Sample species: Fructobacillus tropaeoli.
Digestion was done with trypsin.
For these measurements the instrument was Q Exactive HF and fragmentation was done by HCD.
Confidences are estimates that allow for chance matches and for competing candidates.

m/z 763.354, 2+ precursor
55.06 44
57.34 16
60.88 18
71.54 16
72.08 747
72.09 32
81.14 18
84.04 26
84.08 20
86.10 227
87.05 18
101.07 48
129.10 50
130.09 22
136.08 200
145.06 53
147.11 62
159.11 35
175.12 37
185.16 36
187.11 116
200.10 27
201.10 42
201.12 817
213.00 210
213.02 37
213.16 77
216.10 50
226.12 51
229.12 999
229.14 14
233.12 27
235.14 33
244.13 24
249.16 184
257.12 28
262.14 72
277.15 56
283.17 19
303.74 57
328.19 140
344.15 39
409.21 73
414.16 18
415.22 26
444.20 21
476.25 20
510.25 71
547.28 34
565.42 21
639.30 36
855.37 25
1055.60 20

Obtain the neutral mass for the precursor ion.
1524.693 Da = 2 × (m/z − 1.00728).

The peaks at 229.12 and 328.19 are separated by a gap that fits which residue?
Spacing 99.07 -> valine (V), residue mass 99.07.

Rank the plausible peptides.
DLVSGAQSEETFDK
Confidence in the match: 0.99

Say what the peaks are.
m/z 72.08: imm V
m/z 84.04: imm E-H2O
m/z 84.08: imm K-NH3
m/z 86.10: imm L/I
m/z 101.07: imm Q
m/z 129.10: y1-H2O
m/z 130.09: y1-NH3
m/z 145.06: internal SG
m/z 147.11: y1
m/z 159.11: internal VS-CO
m/z 185.16: internal LV-CO
m/z 187.11: internal VS
m/z 200.10: internal AQ
m/z 201.12: a2
m/z 213.16: internal LV
m/z 216.10: internal QS
m/z 229.12: b2
m/z 244.13: y2-H2O
m/z 257.12: internal GAQ
m/z 262.14: y2
m/z 328.19: b3
m/z 344.15: internal SGAQ
m/z 409.21: y3
m/z 415.22: b4
m/z 510.25: y4
m/z 639.30: y5
m/z 855.37: y7

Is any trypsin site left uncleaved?
Count: 0.

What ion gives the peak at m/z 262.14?
The ion at m/z 262.14 is y2, corresponding to the last 2 residues (DK), charge 1+.

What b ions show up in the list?
b2, b3 and b4.